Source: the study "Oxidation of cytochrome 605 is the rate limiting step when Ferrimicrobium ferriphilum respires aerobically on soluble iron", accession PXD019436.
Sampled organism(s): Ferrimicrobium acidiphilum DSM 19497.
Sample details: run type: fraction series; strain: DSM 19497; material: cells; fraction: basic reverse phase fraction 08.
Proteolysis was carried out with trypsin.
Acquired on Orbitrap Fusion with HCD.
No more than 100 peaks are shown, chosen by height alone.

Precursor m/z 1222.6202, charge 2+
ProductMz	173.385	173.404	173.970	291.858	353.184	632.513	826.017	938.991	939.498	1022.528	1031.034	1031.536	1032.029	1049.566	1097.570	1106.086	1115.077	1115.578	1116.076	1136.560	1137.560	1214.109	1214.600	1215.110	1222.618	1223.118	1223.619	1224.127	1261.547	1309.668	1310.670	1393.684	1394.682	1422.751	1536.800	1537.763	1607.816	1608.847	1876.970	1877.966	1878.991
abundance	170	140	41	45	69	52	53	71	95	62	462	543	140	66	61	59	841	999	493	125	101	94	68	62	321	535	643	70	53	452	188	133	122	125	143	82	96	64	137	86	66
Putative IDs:
- SQPAPSPTAANLPDTTTAGAVSVYK: 90%
Theoretical neutral mass: 2443.2231 Da
Matched intensity: 82%
Bond coverage: 7 of 24
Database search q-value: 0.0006
Neutral mass: 2443.226 Da
Peptide ends: one end was not made by the enzyme
Residues the ladder does not order: S1-Q2, P3-A4, P5-S6, P7-A9, P13-K25
Annotated peaks: 353.18 [int PAPS], 938.99 [y19^2], 939.50 [y19^2 iso1], 1022.53 [y21-NH3^2], 1031.03 [y21^2], 1031.54 [y21^2 iso1], 1032.03 [y21^2 iso2], 1106.09 [y23-H2O^2], 1115.08 [y23^2], 1115.58 [y23^2 iso1], 1116.08 [y23^2 iso2], 1214.11 [precursor-NH3^2], 1222.62 [precursor^2], 1223.12 [precursor^2 iso1], 1223.62 [precursor^2 iso2], 1224.13 [precursor^2 iso3], 1309.67 [y13], 1310.67 [y13 iso1], 1422.75 [y14], 1536.80 [y15], 1607.82 [y16], 1876.97 [y19], 1877.97 [y19 iso1]